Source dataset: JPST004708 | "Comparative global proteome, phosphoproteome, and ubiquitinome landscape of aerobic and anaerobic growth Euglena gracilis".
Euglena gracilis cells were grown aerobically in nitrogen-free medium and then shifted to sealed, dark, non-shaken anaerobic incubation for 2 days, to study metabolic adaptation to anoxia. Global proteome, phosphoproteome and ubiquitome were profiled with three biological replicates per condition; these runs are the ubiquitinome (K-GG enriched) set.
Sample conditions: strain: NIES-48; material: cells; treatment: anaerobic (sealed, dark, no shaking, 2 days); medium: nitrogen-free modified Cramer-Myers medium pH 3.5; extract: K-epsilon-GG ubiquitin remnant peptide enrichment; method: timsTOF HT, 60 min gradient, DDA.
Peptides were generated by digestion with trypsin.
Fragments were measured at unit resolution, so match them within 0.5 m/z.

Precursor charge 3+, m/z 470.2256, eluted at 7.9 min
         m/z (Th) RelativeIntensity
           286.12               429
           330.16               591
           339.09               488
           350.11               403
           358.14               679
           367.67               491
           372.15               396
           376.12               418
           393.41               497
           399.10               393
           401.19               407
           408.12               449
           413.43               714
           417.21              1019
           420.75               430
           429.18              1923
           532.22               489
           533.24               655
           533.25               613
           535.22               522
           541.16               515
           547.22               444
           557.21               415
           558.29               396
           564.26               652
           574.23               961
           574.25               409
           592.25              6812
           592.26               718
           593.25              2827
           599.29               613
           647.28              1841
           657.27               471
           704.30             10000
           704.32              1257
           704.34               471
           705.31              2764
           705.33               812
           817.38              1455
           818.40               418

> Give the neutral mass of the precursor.
1407.655 Da, found by subtracting 1.00728 from the m/z and multiplying the difference by 3.

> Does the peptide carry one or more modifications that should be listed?
Affirmative: a diglycine remnant of ubiquitin on K1.

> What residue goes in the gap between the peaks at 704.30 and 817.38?
The observed gap, 113.08, agrees with the residue mass of leucine or isoleucine (L/I), 113.08.

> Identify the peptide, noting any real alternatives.
1. K[GG]DAYIGDDAQAK (high, 99%)

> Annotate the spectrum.
330.16,a2
358.14,b2
401.19,a3
417.21,y4
429.18,b3
574.23,b4-H2O
592.25,b4
647.28,y6
704.30,y7
817.38,y8
818.40,y8 13C